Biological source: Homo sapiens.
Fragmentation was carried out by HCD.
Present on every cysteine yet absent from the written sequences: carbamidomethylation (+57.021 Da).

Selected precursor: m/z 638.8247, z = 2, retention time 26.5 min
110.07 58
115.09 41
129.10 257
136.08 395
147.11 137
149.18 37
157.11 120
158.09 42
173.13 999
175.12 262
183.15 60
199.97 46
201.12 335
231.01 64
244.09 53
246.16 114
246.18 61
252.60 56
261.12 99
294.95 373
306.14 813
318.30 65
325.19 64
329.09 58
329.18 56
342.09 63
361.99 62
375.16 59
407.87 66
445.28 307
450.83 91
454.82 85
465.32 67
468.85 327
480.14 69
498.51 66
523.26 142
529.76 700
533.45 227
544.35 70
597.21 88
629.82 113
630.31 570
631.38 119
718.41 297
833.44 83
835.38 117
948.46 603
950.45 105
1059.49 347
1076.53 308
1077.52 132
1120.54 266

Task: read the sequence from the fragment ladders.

The precursor, m/z 638.8247 with charge state 2+, has neutral mass 1275.635 Da.

y ions in order from the C-terminus, measured from water plus a proton (19.018):
y1 147.11: +128.09 = K
y2 246.18: +99.07 = V
y4 445.28: +199.10 = a mass that would fit A + Q
y5 544.35: +99.07 = V
y6 631.38: +87.03 = S
y7 718.41: +87.03 = S
y8 833.44: +115.03 = D
y9 948.46: +115.02 = D
y10 1076.53: +128.07 = Q
Whole peptide (MH+) minus the last y ion: 200.11 = a mass that would fit L/I + S, or T + V

b ions in order from the N-terminus, measured from a proton (1.007):
b2 201.12: +200.11 = a mass that would fit L/I + S, or T + V
b3 329.18: +128.06 = Q

These singly charged ions give only part of the sequence: <gap 200.11>QDDSSV<gap 199.10>VK.

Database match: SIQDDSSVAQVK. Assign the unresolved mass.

SI accounts for the 200.11 gap (calc. 200.116).
AQ accounts for the 199.10 gap (calc. 199.096).
The whole peptide comes to 1275.631 Da, against 1275.635 measured.

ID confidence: firm, 99%
Fragment annotation:
y1 +K 147.11
y2 +V 246.18
y4 +AQ 445.28
y5 +V 544.35
y6 +S 631.38
y7 +S 718.41
y8 +D 833.44
y9 +D 948.46
y10 +Q 1076.53
b2 +SI 201.12
b3 +Q 329.18
y1-H2O 129.10
y10-NH3 1059.49
y10-H2O++ 529.76
a2 173.13
prec-H2O++ 629.82
prec-NH3++ 630.31
internal QD 244.09